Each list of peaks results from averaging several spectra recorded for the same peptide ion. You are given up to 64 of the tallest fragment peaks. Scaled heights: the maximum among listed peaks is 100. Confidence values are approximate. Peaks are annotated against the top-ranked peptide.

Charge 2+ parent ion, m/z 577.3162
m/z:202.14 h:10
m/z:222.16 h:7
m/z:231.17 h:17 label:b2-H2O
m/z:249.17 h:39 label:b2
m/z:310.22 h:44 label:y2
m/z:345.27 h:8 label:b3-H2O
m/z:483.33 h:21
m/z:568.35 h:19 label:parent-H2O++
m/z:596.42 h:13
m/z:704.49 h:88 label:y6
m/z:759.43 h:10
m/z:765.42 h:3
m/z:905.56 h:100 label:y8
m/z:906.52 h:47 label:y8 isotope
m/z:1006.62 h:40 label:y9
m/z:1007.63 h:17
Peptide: FTNSPLAIYK, probability 0.99
Elemental formula: C55H84N12O15
Share of listed intensity explained: 83%

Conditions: The sample originates from Escherichia coli. Ion dissociation was performed by HCD. Fragment tolerance: 0.5 m/z.